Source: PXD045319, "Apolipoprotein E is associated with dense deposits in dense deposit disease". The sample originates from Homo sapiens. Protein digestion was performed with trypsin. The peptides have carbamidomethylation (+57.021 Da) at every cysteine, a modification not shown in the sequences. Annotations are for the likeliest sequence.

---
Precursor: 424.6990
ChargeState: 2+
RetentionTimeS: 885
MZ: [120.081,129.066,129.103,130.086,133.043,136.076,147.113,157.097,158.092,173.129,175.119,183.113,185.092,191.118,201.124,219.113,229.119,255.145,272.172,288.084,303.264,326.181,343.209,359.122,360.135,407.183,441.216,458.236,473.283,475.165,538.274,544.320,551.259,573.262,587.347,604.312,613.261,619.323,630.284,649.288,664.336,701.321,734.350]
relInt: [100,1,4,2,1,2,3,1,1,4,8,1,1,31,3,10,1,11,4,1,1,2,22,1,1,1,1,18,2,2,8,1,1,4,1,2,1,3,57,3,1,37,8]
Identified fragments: 175.119 is y1 | 272.172 is y2 | 343.209 is y3 | 458.236 is y4 | 573.262 is y5 | 630.284 is y6 | 701.321 is y7 | 219.113 is b2 | 158.092 is y1-NH3 | 255.145 is y2-NH3 | 326.181 is y3-NH3 | 613.261 is y6-NH3 | 191.118 is a2 | 129.066 is internal AG | 288.084 is internal GDD | 359.122 is internal AGDD | 120.081 is immonium F
Match: FAGDDAPR
Probability correct: 99%
Close rivals: none found
PTMs: none | Formula: C36H53N11O13 | Monoisotopic mass: 847.3824 Da | Precursor error: +1.2 ppm | Share of listed intensity explained: 83% | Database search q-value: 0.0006 | Observed mass: 847.383 Da | Peptide ends: one end was not made by the enzyme | Order not shown by the fragments: none